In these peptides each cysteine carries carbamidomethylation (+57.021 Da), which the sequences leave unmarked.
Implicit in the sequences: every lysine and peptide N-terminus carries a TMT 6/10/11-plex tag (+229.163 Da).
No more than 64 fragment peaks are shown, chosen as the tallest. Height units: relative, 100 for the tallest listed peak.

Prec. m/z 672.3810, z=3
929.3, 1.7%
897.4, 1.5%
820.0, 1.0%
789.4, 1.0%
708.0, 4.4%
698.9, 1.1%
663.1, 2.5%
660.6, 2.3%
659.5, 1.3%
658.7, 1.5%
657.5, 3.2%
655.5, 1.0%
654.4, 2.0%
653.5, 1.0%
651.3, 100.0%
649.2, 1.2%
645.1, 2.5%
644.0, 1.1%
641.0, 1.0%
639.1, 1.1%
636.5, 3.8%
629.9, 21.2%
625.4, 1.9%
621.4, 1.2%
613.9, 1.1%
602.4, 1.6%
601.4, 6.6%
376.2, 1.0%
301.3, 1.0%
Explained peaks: y4 at 601.4 | b7++ at 657.5 | b8++ at 708.0 | y4 isotope at 602.4
Proposed peptide: M[Oxidation]KM[Oxidation]PTFSTPGAK
Probability: 90%
PTMs: oxidation on M1 and oxidation on M3; Calculated monoisotopic mass: 2014.1200 Da; Share of listed intensity explained: 9%; Cleavages seen: 2 of 11; From protein: Neuroblast differentiation-associated protein AHNAK (AHNAK, Q09666); Neutral mass: 2014.121 Da; Order taken from the database: M1-S7, P9-K12

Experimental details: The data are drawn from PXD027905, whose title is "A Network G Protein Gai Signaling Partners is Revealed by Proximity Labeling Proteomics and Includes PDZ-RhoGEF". Organism of origin: Homo sapiens. Enzyme used for proteolysis: trypsin. MS/MS on Orbitrap Fusion, fragmentation by CID. The fragment scans are low resolution (about ±0.5 m/z).